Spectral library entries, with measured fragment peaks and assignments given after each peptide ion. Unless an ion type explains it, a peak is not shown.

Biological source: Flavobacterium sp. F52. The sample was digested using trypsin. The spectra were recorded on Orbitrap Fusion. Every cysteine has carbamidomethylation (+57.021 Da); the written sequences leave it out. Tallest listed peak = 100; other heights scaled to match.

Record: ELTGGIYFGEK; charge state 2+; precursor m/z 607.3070
215.142, 20 [a2+]
326.172, 9 [b3-H2O+]
333.178, 10 [y3+]
383.192, 5 [b4-H2O+]
401.208, 6 [b4+]
440.214, 12 [b5-H2O+]
477.241, 5 [y9-H2O++]
480.245, 56 [y4+]
486.243, 5 [y9++]
553.298, 5 [b6-H2O+]
598.802, 5 [p-NH3++]
643.306, 67 [y5+]
756.391, 16 [y6+]
813.411, 46 [y7+]
870.434, 97 [y8+]
971.479, 100 [y9+]
Posterior probability: 99%

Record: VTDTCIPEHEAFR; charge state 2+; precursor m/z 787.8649
417.204, 5 [b4+]
443.210, 4 [y7++]
522.264, 2 [y4+]
549.232, 4 [a5+]
559.214, 5 [b5-H2O+]
577.225, 17 [b5+]
579.775, 3 [y9++]
630.294, 10 [y10++]
659.324, 9 [y5+]
662.314, 3 [a6+]
672.308, 5 [b6-H2O+]
687.803, 16 [y11++]
690.310, 7 [b6+]
729.820, 3 [y12-NH3++]
730.326, 4 [y12-NH3++ 13C]
738.327, 11 [y12++]
738.831, 12 [y12++ 13C]
778.856, 13 [p-H2O++]
885.418, 100 [y7+]
998.507, 10 [y8+]
1158.522, 2 [y9+]
1259.584, 2 [y10+]
Posterior probability: 99%

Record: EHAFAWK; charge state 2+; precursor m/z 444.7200
249.099, 16 [b2-H2O+]
320.137, 21 [b3-H2O+]
333.192, 16 [y2+]
338.145, 23 [b3+]
380.200, 44 [y6++]
404.228, 27 [y3+]
427.209, 22 [int(HAFA)]
435.715, 66 [p-H2O++]
457.217, 7 [a4+]
467.202, 21 [b4-H2O+]
485.216, 17 [b4+]
538.240, 25 [b5-H2O+]
551.296, 43 [y4+]
556.250, 30 [b5+]
622.332, 100 [y5+]
Posterior probability: 99%

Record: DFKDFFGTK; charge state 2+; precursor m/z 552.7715
235.109, 11 [a2+]
305.182, 6 [y3+]
413.211, 9 [y7-NH3++]
421.724, 19 [y7++]
452.249, 12 [y4+]
486.747, 8 [y8-NH3++]
495.258, 31 [y8++]
506.223, 10 [b4+]
543.769, 12 [p-H2O++]
544.270, 15 [p-H2O++ 13C]
599.319, 33 [y5+]
625.298, 6 [a5+]
653.290, 8 [b5+]
696.335, 16 [y6-H2O+]
714.343, 100 [y6+]
842.438, 66 [y7+]
Posterior probability: 99%

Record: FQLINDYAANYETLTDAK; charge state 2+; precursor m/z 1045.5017
276.137, 68 [b2+]
333.177, 15 [y3+]
389.220, 100 [b3+]
434.224, 27 [y4+]
474.310, 20 [a4+]
485.274, 10 [b4-NH3+]
502.300, 78 [b4+]
547.302, 24 [y5+]
616.340, 23 [b5+]
648.353, 28 [y6+]
731.371, 19 [b6+]
777.400, 24 [y7+]
894.431, 14 [b7+]
907.941, 11 [y16++]
940.464, 21 [y8+]
965.485, 12 [b8+]
1036.511, 11 [b9+]
1036.991, 36 [p-NH3++]
1054.509, 12 [y9+]
1125.554, 8 [y10+]
1126.550, 10 [y10+ 13C]
1196.583, 19 [y11+]
Posterior probability: 95%